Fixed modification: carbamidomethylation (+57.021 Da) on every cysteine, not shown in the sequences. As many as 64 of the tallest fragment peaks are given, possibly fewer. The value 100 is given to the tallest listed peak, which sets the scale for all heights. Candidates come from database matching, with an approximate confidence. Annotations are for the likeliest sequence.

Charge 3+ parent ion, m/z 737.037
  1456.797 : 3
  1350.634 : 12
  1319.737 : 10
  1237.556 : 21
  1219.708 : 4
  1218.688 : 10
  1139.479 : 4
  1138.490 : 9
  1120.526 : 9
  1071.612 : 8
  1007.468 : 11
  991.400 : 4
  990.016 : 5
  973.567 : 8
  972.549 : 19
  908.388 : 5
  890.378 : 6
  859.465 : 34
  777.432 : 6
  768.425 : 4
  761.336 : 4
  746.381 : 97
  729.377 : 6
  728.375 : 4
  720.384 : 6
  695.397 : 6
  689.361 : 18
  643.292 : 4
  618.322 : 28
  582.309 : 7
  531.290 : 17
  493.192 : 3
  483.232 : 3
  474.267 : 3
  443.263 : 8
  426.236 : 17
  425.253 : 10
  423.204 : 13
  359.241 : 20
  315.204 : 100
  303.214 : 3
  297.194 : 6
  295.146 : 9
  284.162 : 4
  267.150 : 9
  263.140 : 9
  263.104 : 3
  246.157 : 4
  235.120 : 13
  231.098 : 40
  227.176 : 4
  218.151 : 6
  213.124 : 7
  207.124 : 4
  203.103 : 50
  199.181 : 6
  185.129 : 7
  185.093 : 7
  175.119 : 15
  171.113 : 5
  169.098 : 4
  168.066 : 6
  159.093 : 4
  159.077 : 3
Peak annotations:
175.119  y1
246.157  y2
359.241  y3
474.267  y4
531.290  y5
618.322  y6
689.361  y7
746.381  y8
859.465  y9
972.549  y10
1071.612  y11
1218.688  y12
1319.737  y13
1456.797  y14
777.432  y15++
990.016  y18++
231.098  b2
493.192  b4
890.378  b7
1138.490  b9
1237.556  b10
1350.634  b11
728.375  y8-H2O
720.384  y14-NH3++
768.425  y15-H2O++
203.103  a2
159.077  int. AS
171.113  int. LG
185.129  int. LA
199.181  int. LL-CO
207.124  int. PH-CO
227.176  int. LL
235.120  int. PH
263.104  int. FD
582.309  int. PHTFV
ID: TEFDYPHTFVLLGASGDLAR, 99%
Formula: C101H149N25O31
Calculated monoisotopic mass: 2208.0851 Da
Explained intensity: 64%
Cleavages seen: 17 of 19
Source protein: Glucose-6-phosphate 1-dehydrogenase (101746394, A0A8R2AV25)
Position in protein: 5-24
Measured neutral mass: 2208.089 Da
Order not fixed by the main ion series: T1-E2, F3-D4

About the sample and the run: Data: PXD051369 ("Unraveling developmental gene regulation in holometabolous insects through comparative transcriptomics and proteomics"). Taxon: Bombyx mori. Conditions of this sample: material: whole animal; time: pupa, day 3 post-pupation; stage: pupa. Cleavage enzyme: trypsin. The fragmentation method was HCD, and the measurements were made on Orbitrap Exploris 480.